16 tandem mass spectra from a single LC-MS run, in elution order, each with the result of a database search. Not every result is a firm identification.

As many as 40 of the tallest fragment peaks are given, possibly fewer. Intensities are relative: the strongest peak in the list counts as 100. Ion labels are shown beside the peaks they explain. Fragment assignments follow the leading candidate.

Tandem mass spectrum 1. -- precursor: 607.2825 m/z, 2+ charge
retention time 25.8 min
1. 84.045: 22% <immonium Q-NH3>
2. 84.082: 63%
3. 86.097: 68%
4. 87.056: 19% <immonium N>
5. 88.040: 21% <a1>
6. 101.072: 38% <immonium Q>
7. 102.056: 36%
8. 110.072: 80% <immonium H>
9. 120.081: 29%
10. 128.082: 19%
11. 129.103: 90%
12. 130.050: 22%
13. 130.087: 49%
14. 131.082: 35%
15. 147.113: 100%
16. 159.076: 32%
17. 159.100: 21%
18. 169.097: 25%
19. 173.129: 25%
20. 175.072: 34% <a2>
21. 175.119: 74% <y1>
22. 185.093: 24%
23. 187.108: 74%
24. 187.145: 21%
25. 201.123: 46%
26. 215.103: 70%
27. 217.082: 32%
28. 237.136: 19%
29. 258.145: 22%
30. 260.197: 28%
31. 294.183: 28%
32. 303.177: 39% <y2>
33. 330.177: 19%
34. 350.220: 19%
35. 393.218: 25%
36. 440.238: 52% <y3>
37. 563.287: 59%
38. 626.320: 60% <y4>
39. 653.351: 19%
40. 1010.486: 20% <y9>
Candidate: DSGGGNVWHQR via the M+1 peak
Certainty: almost certain

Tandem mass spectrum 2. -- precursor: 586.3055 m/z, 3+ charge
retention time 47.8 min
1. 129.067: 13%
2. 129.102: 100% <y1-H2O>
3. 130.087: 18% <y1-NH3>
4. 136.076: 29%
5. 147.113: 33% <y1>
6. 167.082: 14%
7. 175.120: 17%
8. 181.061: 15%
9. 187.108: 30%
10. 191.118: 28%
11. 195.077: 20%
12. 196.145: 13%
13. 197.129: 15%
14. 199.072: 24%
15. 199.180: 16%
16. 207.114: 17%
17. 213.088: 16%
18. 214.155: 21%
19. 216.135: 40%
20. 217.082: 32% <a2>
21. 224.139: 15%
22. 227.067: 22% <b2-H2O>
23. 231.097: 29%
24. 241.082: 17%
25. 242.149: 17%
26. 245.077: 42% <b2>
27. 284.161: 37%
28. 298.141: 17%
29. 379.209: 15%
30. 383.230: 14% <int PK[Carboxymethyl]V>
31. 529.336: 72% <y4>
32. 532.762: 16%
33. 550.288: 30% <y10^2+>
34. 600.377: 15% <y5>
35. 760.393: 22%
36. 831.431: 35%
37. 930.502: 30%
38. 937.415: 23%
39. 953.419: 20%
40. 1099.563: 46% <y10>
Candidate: EDVVSKPTDDAAPK[Carboxymethyl]VK
Certainty: about even

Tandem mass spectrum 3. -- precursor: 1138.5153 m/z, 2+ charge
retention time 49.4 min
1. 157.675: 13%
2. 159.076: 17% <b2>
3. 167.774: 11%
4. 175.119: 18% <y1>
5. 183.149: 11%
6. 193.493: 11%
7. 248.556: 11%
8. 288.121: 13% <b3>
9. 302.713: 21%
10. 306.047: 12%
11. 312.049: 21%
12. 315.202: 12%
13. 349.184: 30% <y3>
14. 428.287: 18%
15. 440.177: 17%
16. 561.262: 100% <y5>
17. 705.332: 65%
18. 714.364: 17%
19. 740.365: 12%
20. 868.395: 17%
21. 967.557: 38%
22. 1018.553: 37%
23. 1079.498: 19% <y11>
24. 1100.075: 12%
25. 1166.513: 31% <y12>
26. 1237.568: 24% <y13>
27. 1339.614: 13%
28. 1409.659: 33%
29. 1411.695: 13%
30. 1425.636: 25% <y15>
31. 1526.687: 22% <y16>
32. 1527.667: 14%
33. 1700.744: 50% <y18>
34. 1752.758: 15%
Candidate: SAESTVSSTSTASSSASSVPDSSR via the M+1 peak
Certainty: highly likely

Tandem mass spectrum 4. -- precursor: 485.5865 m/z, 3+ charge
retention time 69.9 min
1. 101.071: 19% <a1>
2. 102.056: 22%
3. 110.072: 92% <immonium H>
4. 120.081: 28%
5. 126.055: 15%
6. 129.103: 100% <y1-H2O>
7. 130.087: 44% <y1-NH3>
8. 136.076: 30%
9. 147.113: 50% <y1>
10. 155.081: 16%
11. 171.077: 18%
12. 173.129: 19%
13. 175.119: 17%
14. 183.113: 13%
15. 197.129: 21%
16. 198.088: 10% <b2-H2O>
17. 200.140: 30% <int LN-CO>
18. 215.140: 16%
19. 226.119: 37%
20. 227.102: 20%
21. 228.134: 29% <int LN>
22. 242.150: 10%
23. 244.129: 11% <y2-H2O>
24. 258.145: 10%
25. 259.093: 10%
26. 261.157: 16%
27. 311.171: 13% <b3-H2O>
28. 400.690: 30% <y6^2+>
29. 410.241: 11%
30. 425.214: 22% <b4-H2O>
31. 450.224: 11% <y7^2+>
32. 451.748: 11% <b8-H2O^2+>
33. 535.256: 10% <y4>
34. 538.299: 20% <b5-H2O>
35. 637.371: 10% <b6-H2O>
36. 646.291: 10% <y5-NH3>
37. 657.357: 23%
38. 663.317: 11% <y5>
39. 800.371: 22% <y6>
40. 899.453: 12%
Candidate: QSLNIVHQC[Carbamidomethyl]LN[Deamidated]K
Certainty: more likely than not

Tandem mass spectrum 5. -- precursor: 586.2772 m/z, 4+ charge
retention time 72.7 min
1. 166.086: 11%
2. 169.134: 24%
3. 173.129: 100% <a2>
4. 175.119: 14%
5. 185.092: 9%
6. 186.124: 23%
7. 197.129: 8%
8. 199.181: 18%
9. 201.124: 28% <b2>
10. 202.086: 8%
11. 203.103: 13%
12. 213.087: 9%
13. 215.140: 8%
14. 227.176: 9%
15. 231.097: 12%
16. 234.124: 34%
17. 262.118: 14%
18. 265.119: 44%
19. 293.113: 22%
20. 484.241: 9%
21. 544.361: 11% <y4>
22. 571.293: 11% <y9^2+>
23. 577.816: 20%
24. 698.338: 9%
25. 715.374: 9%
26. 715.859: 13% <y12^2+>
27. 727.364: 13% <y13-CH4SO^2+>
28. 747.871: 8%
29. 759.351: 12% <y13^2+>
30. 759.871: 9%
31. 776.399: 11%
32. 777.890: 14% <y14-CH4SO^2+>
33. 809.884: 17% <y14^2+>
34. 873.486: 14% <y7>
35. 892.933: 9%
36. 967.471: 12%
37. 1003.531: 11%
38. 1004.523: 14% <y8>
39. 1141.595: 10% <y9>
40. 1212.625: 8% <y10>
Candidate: TVYETETSAM[Oxidation]AHMDVDQIRK via the M+1 peak
Certainty: highly likely

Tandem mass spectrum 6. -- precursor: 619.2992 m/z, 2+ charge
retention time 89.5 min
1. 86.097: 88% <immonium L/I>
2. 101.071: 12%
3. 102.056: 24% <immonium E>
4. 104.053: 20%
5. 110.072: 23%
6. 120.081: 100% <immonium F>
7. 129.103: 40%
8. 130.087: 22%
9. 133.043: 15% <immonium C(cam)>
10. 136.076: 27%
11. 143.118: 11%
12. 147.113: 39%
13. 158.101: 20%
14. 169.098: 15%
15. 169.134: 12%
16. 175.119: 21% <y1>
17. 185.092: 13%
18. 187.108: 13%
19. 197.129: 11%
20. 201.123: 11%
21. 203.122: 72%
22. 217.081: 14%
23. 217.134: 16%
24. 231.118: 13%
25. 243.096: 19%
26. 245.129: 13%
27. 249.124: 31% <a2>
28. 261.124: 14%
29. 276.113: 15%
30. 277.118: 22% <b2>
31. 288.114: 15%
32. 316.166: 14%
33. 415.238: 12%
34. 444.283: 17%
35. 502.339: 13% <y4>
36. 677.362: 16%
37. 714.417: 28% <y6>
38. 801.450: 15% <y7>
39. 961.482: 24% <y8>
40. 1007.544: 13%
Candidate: FEC[Carbamidomethyl]SPDTILR
Certainty: almost certain

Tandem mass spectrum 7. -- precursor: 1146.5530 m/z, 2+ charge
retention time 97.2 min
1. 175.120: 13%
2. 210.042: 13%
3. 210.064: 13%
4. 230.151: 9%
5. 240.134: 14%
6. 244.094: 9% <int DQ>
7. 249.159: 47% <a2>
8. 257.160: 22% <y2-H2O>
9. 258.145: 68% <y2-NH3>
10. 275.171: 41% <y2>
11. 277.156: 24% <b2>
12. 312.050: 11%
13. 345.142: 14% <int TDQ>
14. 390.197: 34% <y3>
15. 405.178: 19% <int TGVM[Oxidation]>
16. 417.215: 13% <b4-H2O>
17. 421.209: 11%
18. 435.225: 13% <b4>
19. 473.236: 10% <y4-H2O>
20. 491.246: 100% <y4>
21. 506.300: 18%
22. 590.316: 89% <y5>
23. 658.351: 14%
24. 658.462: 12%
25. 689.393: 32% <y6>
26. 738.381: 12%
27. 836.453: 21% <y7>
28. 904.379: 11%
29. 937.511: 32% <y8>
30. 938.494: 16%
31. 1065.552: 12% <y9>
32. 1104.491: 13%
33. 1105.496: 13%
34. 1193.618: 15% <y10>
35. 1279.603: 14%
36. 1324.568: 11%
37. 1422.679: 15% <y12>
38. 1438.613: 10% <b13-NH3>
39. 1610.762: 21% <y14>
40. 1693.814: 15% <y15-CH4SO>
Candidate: YITGVM[Oxidation]STNDQQTFVVTDQK via the M+1 peak
Certainty: almost certain

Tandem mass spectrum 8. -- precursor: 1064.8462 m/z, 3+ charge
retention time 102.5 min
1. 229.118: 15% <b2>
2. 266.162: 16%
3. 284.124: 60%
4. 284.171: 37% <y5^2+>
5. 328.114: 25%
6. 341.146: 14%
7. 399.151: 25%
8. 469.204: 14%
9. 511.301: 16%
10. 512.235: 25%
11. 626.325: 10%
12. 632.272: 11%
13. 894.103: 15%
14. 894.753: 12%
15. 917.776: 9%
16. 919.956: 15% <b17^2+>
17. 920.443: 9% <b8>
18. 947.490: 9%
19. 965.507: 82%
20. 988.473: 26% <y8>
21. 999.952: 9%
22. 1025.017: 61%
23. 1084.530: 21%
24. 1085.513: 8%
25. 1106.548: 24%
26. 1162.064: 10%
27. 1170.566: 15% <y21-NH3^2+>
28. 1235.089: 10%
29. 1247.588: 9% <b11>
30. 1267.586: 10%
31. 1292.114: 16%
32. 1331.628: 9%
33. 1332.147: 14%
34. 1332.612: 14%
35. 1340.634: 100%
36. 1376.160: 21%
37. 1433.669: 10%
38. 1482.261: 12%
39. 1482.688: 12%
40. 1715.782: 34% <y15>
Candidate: IDYDLVNSVPMNIHGIGFSEEYEHPSVK via the M+3 peak
Certainty: less likely
Close rivals: IDYDLVNSVPMN[Deamidated]IHGIGFSEEYEHPSVK via the M+2 peak, less likely; IDYDLVN[Deamidated]SVPMNIHGIGFSEEYEHPSVK via the M+2 peak, less likely
The 1 Da shift has two readings: isotope or deamidation.

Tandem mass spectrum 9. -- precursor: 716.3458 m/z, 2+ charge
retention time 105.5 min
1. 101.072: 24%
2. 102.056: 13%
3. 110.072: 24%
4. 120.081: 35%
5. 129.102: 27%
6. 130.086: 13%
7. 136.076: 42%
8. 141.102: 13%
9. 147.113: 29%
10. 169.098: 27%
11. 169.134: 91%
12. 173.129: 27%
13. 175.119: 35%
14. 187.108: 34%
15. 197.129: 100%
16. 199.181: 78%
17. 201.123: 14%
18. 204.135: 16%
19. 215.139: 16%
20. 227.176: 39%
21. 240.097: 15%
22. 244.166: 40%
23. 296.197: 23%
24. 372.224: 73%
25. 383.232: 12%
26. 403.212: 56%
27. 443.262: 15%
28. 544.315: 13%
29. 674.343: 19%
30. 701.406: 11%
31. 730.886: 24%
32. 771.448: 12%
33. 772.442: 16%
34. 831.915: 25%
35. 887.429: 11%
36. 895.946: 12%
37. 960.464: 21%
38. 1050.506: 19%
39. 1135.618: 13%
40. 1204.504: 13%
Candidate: unidentified

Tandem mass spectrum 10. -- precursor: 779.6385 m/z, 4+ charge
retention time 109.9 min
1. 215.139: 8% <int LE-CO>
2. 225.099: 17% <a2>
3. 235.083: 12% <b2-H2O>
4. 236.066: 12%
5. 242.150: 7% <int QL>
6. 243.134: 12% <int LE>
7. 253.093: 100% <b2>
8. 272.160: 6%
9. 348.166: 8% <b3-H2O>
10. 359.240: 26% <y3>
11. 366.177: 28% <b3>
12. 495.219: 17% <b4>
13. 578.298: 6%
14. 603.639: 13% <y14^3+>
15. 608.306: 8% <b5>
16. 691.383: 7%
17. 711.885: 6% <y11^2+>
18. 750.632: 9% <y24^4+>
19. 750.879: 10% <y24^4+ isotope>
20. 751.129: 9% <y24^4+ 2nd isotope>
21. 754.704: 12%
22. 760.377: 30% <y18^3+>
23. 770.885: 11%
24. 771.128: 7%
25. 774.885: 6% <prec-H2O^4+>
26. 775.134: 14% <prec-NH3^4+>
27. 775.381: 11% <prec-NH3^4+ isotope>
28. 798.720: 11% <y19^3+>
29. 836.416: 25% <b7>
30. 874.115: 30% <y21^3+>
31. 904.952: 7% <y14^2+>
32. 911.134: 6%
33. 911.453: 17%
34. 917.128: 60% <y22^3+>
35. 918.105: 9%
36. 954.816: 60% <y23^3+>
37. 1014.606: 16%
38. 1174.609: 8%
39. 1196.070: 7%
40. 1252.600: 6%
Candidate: DHLELIDQLNDEQERRHQEELDALR via the M+1 peak
Certainty: highly likely

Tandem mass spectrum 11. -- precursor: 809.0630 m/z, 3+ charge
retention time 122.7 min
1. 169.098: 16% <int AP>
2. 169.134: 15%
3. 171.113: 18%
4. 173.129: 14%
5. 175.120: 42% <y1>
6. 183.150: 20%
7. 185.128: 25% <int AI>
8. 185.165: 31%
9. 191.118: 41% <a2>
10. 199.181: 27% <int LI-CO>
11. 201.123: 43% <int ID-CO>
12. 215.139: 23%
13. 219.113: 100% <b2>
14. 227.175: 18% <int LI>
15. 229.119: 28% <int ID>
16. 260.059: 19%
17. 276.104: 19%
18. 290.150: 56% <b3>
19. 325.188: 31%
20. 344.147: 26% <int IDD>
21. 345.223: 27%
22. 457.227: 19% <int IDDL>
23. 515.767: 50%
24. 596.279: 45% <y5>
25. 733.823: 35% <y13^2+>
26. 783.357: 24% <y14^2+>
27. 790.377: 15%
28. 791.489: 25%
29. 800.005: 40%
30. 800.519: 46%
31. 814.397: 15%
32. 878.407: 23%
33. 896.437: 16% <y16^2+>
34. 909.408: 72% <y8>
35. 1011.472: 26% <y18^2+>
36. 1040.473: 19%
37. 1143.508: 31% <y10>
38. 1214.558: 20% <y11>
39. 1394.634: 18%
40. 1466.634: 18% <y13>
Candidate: FAAIDDLIVHDAPHPTDGYSNR via the M+1 peak
Certainty: almost certain

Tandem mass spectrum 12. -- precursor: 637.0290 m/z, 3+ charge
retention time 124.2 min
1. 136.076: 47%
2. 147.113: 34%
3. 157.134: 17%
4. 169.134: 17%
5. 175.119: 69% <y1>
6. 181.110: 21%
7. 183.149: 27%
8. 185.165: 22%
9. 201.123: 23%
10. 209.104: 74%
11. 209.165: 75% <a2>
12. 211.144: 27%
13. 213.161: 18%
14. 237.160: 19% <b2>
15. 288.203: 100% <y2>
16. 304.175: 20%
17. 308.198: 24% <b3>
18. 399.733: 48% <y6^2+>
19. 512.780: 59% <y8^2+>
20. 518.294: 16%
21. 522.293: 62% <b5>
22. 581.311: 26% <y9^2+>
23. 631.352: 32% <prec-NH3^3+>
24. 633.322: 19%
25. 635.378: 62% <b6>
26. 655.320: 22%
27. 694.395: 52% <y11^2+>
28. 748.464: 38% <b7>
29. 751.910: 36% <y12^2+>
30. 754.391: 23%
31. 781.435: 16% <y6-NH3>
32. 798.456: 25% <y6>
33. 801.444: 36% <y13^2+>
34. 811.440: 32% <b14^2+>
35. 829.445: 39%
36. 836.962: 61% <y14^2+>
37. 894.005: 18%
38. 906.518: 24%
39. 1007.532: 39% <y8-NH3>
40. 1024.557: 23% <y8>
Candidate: [Delta:H(2)C(2)]-PLAVDLLHPEPQREIR
Certainty: highly likely

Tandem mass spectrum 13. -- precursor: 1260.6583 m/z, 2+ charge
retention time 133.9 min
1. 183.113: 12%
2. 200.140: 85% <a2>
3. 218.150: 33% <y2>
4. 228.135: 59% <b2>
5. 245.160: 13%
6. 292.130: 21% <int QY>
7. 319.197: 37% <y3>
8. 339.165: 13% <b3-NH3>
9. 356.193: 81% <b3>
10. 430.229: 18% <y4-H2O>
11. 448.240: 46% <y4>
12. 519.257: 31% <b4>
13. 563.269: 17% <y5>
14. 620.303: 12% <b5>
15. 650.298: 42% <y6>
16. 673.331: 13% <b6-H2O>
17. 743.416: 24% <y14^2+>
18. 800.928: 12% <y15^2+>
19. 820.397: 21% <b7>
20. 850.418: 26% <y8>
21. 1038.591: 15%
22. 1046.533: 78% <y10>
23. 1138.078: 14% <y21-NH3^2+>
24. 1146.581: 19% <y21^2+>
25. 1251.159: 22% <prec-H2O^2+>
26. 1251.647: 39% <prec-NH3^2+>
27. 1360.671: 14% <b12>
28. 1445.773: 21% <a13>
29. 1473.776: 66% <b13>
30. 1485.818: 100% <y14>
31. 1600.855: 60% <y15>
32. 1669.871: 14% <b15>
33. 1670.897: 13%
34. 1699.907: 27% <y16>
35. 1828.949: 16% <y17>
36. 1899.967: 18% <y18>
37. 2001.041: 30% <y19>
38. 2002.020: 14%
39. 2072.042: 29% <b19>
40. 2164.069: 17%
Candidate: NIQYTAEVN[Deamidated]GRLIPVSISDETAK via the M+1 peak
Certainty: highly likely

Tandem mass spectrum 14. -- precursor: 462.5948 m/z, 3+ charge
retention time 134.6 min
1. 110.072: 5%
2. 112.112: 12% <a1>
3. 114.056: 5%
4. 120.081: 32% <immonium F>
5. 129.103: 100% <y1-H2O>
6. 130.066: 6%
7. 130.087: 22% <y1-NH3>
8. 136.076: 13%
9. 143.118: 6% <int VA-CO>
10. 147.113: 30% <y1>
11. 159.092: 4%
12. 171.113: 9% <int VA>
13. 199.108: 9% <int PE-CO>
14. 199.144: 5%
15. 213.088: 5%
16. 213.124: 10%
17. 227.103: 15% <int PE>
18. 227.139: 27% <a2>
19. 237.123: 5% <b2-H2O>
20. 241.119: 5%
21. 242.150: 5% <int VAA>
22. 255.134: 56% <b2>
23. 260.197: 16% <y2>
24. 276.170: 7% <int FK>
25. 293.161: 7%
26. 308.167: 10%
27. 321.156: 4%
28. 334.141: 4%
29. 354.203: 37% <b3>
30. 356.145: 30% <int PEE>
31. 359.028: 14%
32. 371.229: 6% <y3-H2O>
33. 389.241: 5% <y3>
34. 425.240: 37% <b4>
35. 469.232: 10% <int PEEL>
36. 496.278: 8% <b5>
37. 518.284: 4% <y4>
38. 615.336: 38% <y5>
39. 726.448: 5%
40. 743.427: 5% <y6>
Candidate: [Delta:H(2)C(2)]-LDVAAFKPEELK
Certainty: highly likely

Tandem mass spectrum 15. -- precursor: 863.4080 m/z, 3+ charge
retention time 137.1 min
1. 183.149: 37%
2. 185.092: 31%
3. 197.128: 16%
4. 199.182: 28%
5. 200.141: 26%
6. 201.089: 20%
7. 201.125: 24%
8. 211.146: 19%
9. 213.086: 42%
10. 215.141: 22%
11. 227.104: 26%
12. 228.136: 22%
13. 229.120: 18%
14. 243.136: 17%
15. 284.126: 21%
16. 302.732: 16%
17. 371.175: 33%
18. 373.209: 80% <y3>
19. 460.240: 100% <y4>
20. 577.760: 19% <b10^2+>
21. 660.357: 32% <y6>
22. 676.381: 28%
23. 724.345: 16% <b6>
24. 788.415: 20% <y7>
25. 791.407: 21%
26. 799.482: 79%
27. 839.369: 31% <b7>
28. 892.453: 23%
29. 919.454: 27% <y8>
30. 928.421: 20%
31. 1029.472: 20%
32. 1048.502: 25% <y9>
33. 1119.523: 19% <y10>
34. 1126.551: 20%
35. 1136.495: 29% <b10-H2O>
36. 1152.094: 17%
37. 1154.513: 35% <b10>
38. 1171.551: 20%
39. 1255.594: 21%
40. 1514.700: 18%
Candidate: KFDSM[Oxidation]VDIDSIEAAEMQSISPEK via the M+2 peak
Certainty: highly likely

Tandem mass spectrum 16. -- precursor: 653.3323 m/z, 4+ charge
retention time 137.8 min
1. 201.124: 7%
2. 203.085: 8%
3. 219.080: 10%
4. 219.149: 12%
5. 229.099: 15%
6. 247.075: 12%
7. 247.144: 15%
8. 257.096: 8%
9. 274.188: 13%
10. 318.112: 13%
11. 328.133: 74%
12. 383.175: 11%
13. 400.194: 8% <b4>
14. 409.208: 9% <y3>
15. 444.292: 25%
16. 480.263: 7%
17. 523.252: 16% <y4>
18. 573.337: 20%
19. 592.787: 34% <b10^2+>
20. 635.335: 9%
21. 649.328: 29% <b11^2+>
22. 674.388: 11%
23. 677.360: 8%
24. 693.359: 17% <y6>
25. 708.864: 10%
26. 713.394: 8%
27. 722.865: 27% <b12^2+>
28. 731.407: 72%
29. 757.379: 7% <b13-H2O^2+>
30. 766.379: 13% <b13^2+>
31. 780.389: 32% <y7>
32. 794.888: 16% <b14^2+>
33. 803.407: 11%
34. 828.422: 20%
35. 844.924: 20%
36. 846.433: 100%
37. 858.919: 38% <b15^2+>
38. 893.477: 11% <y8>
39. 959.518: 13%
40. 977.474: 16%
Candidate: GARDERIEQELFSGQLSGINFDK via the M+1 peak
Certainty: almost certain

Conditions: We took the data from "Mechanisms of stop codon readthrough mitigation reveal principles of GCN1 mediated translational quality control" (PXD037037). Species in the dataset: Caenorhabditis elegans and Homo sapiens. Enzymatic digestion was performed using trypsin. Setup: Q Exactive HF, HCD.